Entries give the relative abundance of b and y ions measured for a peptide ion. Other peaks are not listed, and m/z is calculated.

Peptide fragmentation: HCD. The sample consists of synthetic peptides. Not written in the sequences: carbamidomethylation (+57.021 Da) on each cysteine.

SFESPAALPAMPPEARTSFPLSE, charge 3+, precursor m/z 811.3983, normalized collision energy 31
[148.060,32.1] [y1+]
[235.092,47.6] [y2+]
[364.150,14.6] [b3+]
[445.229,39.4] [y4+]
[451.182,8.2] [b4+]
[592.298,11.3] [y5+]
[619.272,8.2] [b6+]
[665.836,100.0] [y12++]
[690.309,19.3] [b7+]
[803.393,30.1] [b8+]
[815.401,8.6] [y15++]
[971.483,7.9] [b10+]
[1102.524,12.7] [b11+]
[1136.558,9.3] [y10+]
[1233.611,48.2] [y11+]
[1330.664,52.1] [y12+]
[1461.704,6.9] [y13+]
[1629.794,14.2] [y15+]

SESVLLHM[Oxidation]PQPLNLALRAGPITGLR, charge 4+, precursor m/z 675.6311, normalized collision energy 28
[175.119,1.6] [y1+]
[217.082,35.0] [b2+]
[304.114,10.4] [b3+]
[328.708,0.4] [y6++]
[345.224,0.4] [y3+]
[403.182,3.1] [b4+]
[457.226,0.8] [b8++]
[516.266,2.6] [b5+]
[521.323,7.0] [y15+++]
[527.330,1.2] [y10++]
[562.849,6.1] [y11++]
[569.782,4.1] [b10++]
[618.308,1.7] [b11++]
[619.391,4.8] [y12++]
[629.350,0.8] [b6+]
[645.372,2.0] [y18+++]
[656.409,0.5] [y6+]
[674.850,0.4] [b12++]
[676.412,51.3] [y13++]
[691.058,13.1] [y19+++]
[713.430,0.5] [y7+]
[728.753,10.2] [y20+++]
[732.954,5.9] [y14++]
[766.447,25.2] [y21+++]
[781.480,100.0] [y15++]
[784.468,1.0] [y8+]
[788.414,0.4] [b14++]
[799.470,10.4] [y22+++]
[828.481,53.8] [y23+++]
[845.510,1.8] [y16++]
[871.495,1.5] [y24+++]
[894.036,37.3] [y17++]
[913.445,3.3] [b8+]
[967.554,8.3] [y18++]
[1036.083,2.9] [y19++]
[1092.625,0.6] [y20++]
[1138.556,3.0] [b10+]

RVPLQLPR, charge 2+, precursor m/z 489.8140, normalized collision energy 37
[175.119,21.3] [y1+]
[233.660,3.2] [b4++]
[256.177,12.8] [b2+]
[272.172,17.0] [y2+]
[297.690,5.4] [b5++]
[354.232,0.8] [b6++]
[362.229,12.3] [y6++]
[385.256,6.5] [y3+]
[466.314,19.7] [b4+]
[513.314,13.3] [y4+]
[594.372,39.7] [b5+]
[626.398,9.0] [y5+]
[707.456,26.6] [b6+]
[723.451,100.0] [y6+]
[804.509,5.4] [b7+]
[822.520,38.4] [y7+]